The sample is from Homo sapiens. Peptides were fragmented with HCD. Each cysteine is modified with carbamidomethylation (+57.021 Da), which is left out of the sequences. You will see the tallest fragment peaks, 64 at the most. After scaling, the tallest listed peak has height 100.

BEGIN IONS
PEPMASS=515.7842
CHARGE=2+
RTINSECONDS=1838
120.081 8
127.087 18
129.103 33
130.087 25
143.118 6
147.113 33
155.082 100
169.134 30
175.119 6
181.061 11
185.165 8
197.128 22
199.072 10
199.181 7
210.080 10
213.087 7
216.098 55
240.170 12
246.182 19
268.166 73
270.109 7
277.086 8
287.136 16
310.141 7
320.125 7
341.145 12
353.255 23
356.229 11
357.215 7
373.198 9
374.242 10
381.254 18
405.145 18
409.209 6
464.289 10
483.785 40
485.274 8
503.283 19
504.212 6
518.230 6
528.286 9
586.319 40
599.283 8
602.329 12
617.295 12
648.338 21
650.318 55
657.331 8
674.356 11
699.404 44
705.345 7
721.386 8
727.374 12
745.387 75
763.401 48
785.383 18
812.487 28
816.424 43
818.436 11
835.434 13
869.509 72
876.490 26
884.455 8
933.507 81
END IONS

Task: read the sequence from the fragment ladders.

The precursor has m/z 515.7842 and charge 2+, which gives a neutral mass of 1029.554 Da.

y ladder from the C-terminus, baseline water + proton = 19.018:
y1 147.113: +128.095 = K
y2 246.182: +99.069 = V
y3 374.242: +128.060 = Q
y4 503.283: +129.041 = E
y5 650.318: +147.035 = M(+15.99)
y6 763.401: +113.083 = L/I
y7 876.490: +113.089 = L/I
y8 933.507: +57.017 = G
The last y ion falls 97.05 short of MH+, which corresponds to P

Stepping through the b ions from the N-terminus, beginning from a proton (1.007):
b2 155.082: +154.075 = a mass that would fit G + P
b3 268.166: +113.084 = L/I
b4 381.254: +113.088 = L/I
b5 528.286: +147.032 = M(+15.99)
b6 657.331: +129.045 = E
b7 785.383: +128.052 = Q
b8 884.455: +99.072 = V
The last b ion falls 128.10 short of MH+ minus water, which corresponds to K

The matching peptide is PGLIM(+15.99)EQVK; 1029.553 Da is its calculated mass. Telling L from I takes more than these masses.

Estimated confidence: very strong, 99%
Matched peaks: a2 127.087 | y1-H2O 129.103 | y1-NH3 130.087 | y1 147.113 | b2 155.082 | a3 240.170 | y2 246.182 | b3 268.166 | int(M(+15.99)E) 277.086 | a4 353.255 | y3-H2O 356.229 | y3-NH3 357.215 | y6-H2O(2+) 373.198 | y3 374.242 | b4 381.254 | int(M(+15.99)EQ) 405.145 | b5-CH4SO 464.289 | precursor-CH4SO(2+) 483.785 | y4-H2O 485.274 | y4 503.283 | int(M(+15.99)EQV) 504.212 | int(IM(+15.99)EQ) 518.230 | b5 528.286 | y5-CH4SO 586.319 | y5 650.318 | b6 657.331 | y6-CH4SO 699.404 | b7-CH4SO 721.386 | y6-H2O 745.387 | y6 763.401 | b7 785.383 | y7-CH4SO 812.487 | y8-CH4SO 869.509 | y7 876.490 | b8 884.455 | y8 933.507